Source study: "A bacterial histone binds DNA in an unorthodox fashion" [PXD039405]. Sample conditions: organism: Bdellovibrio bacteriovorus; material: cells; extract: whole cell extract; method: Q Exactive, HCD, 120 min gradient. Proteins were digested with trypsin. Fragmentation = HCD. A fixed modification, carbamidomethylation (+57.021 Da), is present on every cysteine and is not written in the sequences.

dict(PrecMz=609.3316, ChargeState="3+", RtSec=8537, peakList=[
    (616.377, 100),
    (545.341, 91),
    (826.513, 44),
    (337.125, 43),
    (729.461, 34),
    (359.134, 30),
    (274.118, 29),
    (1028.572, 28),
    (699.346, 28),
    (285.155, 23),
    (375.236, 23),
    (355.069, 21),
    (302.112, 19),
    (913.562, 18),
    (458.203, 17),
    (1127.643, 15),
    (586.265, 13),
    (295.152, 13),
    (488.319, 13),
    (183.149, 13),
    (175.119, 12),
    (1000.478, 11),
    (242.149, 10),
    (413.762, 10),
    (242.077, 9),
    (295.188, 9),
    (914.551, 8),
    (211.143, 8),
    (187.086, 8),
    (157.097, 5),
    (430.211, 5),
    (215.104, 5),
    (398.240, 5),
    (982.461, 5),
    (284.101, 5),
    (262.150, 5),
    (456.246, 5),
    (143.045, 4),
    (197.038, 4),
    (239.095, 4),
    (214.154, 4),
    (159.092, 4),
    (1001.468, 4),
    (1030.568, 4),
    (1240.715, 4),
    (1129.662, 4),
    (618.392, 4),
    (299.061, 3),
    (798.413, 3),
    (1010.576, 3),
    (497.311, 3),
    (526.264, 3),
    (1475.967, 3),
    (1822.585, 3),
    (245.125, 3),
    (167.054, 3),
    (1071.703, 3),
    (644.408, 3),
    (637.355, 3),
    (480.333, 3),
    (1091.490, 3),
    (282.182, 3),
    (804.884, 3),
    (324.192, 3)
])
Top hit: DWGVQIVDSPLAGLLSR, 0.99
Chemical formula: C82H132N22O25; Calculated mass: 1824.9734 Da; Error: -0.2 ppm; Intensity explained: 76%; Neutral mass: 1824.973 Da
Annotation:
- 616.38: y6
- 545.34: y5
- 826.51: y8
- 729.46: y7
- 359.13: b3
- 274.12: a2
- 1028.57: y10
- 699.35: b6
- 285.16: int GVQ
- 375.24: y3
- 302.11: b2
- 458.20: b4
- 1127.64: y11
- 586.27: b5
- 488.32: y4
- 183.15: int PL-CO
- 175.12: y1
- 1000.48: b9
- 242.15: int QI
- 413.76: y8^2
- 211.14: int PL
- 157.10: int GV
- 430.21: a4
- 215.10: int VD
- 398.24: int GVQI
- 982.46: b9-H2O
- 284.10: b2-H2O
- 262.15: y2
- 456.25: int QIVD
- 214.15: int QI-CO
- 159.09: imm. W
- 1240.72: y12
- 798.41: b7
- 245.13: y2-NH3
- 282.18: int PLA